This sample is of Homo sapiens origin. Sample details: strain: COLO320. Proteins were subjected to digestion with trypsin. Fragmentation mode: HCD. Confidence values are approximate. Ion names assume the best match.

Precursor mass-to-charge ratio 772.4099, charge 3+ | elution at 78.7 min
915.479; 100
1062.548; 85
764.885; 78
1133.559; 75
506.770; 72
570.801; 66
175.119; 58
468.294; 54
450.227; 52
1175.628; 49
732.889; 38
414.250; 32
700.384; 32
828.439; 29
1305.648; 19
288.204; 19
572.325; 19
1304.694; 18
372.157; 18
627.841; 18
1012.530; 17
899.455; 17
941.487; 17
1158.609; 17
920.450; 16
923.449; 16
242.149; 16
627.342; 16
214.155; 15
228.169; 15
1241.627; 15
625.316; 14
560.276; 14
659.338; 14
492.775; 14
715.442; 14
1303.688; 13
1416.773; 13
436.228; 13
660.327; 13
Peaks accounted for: 175.119 = y1; 214.155 = int. QL-CO; 242.149 = int. QL; 288.204 = y2; 450.227 = b8²⁺; 506.770 = b9²⁺; 570.801 = b10²⁺; 572.325 = y4; 625.316 = b6-H2O; 627.342 = b11²⁺; 627.841 = b11²⁺ 13C; 700.384 = y5; 828.439 = y6; 899.455 = b8; 915.479 = y7; 1012.530 = b9; 1062.548 = y8; 1158.609 = y9-NH3; 1175.628 = y9; 1303.688 = y10; 1304.694 = y10 13C; 1416.773 = y11
Best match: SPLHHAQQLQLFSQQHFLR (99%)
Chemical formula: C105H159N33O27
Error: -0.2 ppm
Matched intensity: 61%
Bonds covered: 10 of 18
Protein's organism: Homo sapiens
Measured neutral mass: 2314.208 Da